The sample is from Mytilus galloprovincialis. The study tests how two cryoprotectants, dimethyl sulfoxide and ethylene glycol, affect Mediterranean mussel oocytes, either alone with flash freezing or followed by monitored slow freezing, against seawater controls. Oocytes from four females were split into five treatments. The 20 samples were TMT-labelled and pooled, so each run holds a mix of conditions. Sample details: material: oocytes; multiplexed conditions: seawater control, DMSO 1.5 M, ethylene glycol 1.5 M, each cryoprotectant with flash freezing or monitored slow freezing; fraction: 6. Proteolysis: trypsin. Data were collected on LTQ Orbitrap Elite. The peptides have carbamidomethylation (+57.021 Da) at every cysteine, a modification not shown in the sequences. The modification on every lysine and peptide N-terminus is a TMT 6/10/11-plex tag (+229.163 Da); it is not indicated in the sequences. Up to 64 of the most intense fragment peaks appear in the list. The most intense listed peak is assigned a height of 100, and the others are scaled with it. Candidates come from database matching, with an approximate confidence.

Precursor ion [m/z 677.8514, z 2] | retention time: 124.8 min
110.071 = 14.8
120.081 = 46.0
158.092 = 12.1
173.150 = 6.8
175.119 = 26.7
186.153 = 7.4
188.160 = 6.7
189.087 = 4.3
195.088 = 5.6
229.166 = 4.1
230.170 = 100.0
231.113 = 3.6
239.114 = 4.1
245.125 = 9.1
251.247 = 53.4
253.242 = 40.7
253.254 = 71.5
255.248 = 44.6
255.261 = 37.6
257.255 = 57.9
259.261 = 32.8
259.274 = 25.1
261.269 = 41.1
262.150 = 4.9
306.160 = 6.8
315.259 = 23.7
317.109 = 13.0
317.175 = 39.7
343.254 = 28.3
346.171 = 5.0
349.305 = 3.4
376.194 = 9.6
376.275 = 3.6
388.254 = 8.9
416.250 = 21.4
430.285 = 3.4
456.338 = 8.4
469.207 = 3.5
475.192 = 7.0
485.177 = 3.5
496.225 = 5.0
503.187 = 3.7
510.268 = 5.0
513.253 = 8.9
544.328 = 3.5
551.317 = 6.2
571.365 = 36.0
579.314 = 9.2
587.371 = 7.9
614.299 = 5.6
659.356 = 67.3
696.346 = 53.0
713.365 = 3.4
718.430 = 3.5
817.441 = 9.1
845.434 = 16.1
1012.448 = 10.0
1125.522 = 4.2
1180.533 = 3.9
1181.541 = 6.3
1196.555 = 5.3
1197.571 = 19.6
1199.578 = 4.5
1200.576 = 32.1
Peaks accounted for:
- y1, 175.119
- y2, 262.150
- y4, 510.268
- y5, 696.346
- y9, 1012.448
- b1, 343.254
- b2, 430.285
- b4, 544.328
- b5, 659.356
- b6, 845.434
- y1-NH3, 158.092
- y2-NH3, 245.125
- y3-NH3, 346.171
- a1, 315.259
- a6, 817.441
- int(SGGD), 317.109
- imm. F, 120.081
- tag ion, 230.170
Putative peptide: LSGGDWFTSR (prob. 0.99)
Modifications: only the fixed ones; Chemical formula: C58[13C]4H92N15[15N]O18; Calculated monoisotopic mass: 1353.6880 Da; Precursor mass error: +0.2 ppm; Share of listed intensity explained: 37%; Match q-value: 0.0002; Precursor neutral mass: 1353.688 Da; Order not shown by the fragments: F7-T8